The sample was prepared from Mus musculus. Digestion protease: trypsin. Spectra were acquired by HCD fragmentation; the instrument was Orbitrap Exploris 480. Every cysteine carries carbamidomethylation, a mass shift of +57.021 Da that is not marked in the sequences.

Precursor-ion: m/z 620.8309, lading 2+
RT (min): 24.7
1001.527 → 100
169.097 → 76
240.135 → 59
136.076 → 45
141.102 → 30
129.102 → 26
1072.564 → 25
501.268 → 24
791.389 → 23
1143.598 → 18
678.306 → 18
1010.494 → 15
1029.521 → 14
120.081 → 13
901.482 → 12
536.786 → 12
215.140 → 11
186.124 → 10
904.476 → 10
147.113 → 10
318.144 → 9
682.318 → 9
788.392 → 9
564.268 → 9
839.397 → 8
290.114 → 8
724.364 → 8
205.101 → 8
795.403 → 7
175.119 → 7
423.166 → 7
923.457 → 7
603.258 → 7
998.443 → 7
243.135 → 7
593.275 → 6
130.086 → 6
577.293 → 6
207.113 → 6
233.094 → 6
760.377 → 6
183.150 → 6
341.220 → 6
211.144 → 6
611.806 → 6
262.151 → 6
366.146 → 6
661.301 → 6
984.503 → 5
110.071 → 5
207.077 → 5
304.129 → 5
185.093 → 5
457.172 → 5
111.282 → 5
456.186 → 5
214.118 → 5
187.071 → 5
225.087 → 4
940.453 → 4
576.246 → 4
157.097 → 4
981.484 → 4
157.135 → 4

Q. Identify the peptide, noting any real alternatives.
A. PAAPLLNSNSEK
Match confidence: near certain
Alternative assignments: none in contention

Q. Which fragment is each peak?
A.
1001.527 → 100 y9
169.097 → 76 b2
240.135 → 59 b3
136.076 → 45 unknown
141.102 → 30 a2
129.102 → 26 y1-H2O
1072.564 → 25 y10
501.268 → 24 y9^2
791.389 → 23 y7
1143.598 → 18 y11
678.306 → 18 y6
1010.494 → 15 unknown
1029.521 → 14 unknown
120.081 → 13 unknown
901.482 → 12 unknown
536.786 → 12 y10^2
215.140 → 11 unknown
186.124 → 10 unknown
904.476 → 10 y8
147.113 → 10 y1
318.144 → 9 unknown
682.318 → 9 unknown
788.392 → 9 unknown
564.268 → 9 y5
839.397 → 8 unknown
290.114 → 8 unknown
724.364 → 8 unknown
205.101 → 8 unknown
795.403 → 7 unknown
175.119 → 7 unknown
423.166 → 7 unknown
923.457 → 7 unknown
603.258 → 7 unknown
998.443 → 7 unknown
243.135 → 7 unknown
593.275 → 6 unknown
130.086 → 6 y1-NH3
577.293 → 6 unknown
207.113 → 6 unknown
233.094 → 6 unknown
760.377 → 6 unknown
183.150 → 6 int. PL-CO
341.220 → 6 int. LLN
211.144 → 6 int. PL
611.806 → 6 unknown
262.151 → 6 unknown
366.146 → 6 unknown
661.301 → 6 unknown
984.503 → 5 y9-NH3
110.071 → 5 unknown
207.077 → 5 unknown
304.129 → 5 unknown
185.093 → 5 unknown
457.172 → 5 unknown
111.282 → 5 unknown
456.186 → 5 unknown
214.118 → 5 unknown
187.071 → 5 unknown
225.087 → 4 unknown
940.453 → 4 unknown
576.246 → 4 unknown
157.097 → 4 unknown
981.484 → 4 unknown
157.135 → 4 unknown

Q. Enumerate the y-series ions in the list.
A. y1, y5, y6, y7, y8, y9, y10 and y11.

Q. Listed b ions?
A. b2 and b3.